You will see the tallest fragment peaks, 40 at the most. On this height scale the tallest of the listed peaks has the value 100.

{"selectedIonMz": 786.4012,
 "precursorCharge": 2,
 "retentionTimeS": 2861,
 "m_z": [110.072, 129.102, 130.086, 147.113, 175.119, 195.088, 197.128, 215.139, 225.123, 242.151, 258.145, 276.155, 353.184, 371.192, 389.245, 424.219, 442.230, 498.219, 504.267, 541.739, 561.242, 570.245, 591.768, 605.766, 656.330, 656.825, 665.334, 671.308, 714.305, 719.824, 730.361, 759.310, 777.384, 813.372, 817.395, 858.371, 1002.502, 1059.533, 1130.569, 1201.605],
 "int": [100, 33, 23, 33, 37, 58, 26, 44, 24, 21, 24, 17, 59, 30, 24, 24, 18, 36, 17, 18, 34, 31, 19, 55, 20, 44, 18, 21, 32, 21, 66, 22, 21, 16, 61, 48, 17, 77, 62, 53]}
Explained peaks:
- 147.113: y1+
- 276.155: y2+
- 504.267: y4+
- 730.361: y6+
- 817.395: y7+
- 1002.502: y8+
- 1059.533: y9+
- 1130.569: y10+
- 1201.605: y11+
- 665.334: y12++
- 371.192: b3+
- 442.230: b4+
- 129.102: y1-H2O+
- 130.086: y1-NH3+
- 258.145: y2-H2O+
- 656.330: y12-H2O++
- 656.825: y12-NH3++
- 225.123: b2-H2O+
- 353.184: b3-H2O+
- 424.219: b4-H2O+
- 215.139: a2+
- 242.151: int(LQ)
Candidates:
1. ELQAAGK(+57.02)SPEDLEK (90%)
Mods: carbamidomethylation on K7; Molecular formula: C66H110N18O26; Calculated mass: 1570.7839 Da; Mass error: +2.5 ppm; Matched intensity: 56%; Backbone bonds with an ion: 10 of 13; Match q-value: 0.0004; Measured neutral mass: 1570.788 Da; Stretches of unproven order: E1-L2, P9-E10, D11-L12

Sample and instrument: The sample analysed here came from Mus musculus. Sample conditions: genotype: wild type. Digestion enzyme: trypsin. Data were collected with HCD fragmentation on Q Exactive Plus.